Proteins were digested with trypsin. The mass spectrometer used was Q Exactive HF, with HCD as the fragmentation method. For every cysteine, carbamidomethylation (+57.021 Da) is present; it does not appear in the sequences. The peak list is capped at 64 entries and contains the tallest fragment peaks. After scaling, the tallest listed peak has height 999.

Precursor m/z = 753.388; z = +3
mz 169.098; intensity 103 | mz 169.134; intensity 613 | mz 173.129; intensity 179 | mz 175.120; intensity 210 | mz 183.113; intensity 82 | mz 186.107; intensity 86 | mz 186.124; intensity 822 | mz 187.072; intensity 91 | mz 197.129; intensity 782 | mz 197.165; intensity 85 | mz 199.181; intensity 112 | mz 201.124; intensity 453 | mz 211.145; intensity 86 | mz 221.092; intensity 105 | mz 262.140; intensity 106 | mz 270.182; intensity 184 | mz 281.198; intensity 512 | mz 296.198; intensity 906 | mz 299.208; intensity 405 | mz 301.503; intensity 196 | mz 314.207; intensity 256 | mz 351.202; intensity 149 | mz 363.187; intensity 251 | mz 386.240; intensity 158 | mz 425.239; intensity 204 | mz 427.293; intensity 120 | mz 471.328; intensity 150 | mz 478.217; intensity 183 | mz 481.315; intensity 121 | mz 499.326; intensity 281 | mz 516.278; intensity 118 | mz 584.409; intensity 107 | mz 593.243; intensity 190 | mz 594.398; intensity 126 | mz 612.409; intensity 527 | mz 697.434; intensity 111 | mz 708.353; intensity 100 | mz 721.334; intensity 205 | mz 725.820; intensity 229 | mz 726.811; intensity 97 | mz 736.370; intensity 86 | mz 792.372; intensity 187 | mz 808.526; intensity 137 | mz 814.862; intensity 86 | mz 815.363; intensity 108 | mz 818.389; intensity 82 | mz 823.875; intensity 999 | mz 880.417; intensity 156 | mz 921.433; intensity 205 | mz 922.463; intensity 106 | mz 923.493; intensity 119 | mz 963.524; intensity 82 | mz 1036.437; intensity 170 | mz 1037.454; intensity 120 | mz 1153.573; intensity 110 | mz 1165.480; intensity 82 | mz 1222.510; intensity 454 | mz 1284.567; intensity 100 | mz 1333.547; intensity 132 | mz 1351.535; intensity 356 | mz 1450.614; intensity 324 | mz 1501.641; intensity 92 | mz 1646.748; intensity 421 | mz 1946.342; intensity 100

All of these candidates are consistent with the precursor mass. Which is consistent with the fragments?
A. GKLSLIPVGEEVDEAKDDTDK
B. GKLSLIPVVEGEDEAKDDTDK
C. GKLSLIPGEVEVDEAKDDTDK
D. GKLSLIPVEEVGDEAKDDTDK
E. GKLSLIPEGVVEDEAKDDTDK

B: GKLSLIPVVEGEDEAKDDTDK. Number of matched b and y ions: 19 for A, 22 for B, 16 for C, 19 for D and 17 for E.

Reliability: near certain
Identified fragments: 823.875 y15^2, 296.198 int(PVV), 186.124 b2, 197.129 int(PV), 169.134 int(PV-CO), 612.409 b6, 281.198 b3-H2O, 1222.510 y11, 201.124 int(LS), 1646.748 y15, 299.208 b3, 1351.535 y12, 1450.614 y13, 499.326 b5, 314.207 int(LSL), 363.187 y3, 725.820 y13^2, 721.334 y6, 921.433 y8, 425.239 int(PVVE), 593.243 y5, 792.372 y7, 478.217 y4, 173.129 int(LS-CO), 1036.437 y9, 386.240 b4, 880.417 y16^2, 471.328 a5, 808.526 b8, 1333.547 y12-H2O, 594.398 b6-H2O, 481.315 b5-H2O, 427.293 int(LSLI), 815.363 y15-NH3^2, 262.140 y2, 169.098 b2-NH3, 187.072 int(EG), 814.862 y15-H2O^2, 211.145 int(IP), 1165.480 y10, 183.113 int(LS-H2O)